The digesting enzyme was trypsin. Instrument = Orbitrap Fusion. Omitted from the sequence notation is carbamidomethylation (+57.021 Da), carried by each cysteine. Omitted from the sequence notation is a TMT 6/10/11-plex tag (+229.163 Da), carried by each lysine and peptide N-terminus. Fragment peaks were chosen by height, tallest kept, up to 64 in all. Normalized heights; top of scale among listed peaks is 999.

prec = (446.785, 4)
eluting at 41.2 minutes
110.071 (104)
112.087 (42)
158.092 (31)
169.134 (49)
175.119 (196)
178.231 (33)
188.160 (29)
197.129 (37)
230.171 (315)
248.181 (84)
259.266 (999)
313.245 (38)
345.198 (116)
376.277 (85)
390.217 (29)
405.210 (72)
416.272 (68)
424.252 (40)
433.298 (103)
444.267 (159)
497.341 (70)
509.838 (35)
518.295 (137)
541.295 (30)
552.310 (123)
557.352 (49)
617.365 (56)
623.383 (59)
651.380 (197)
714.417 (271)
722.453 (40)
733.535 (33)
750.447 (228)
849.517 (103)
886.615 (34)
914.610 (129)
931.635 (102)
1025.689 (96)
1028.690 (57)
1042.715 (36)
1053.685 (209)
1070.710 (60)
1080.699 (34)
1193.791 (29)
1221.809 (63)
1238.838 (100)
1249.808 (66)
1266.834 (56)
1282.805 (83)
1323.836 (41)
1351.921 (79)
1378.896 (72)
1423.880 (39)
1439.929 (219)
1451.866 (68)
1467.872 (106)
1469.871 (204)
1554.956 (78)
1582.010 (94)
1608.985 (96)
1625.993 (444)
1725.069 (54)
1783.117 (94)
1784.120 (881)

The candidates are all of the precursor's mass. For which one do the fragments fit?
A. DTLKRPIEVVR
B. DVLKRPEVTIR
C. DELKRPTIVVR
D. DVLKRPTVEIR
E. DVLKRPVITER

(E)

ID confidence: firm
Labelled peaks:
| m/z | ion |
|---|---|
| 112.09 | imm R-NH3 |
| 158.09 | y1-NH3 |
| 175.12 | y1 |
| 230.17 | cleaved tag |
| 345.20 | b1 |
| 405.21 | y3 |
| 416.27 | a2 |
| 444.27 | b2 |
| 518.30 | y4 |
| 557.35 | b3 |
| 617.37 | y5 |
| 714.42 | y6 |
| 886.62 | a4 |
| 914.61 | b4 |
| 1042.72 | a5 |
| 1053.69 | b5-NH3 |
| 1070.71 | b5 |
| 1238.84 | a7 |
| 1249.81 | b7-NH3 |
| 1266.83 | b7 |
| 1323.84 | y9-NH3 |
| 1439.93 | y10 |
| 1784.12 | parent |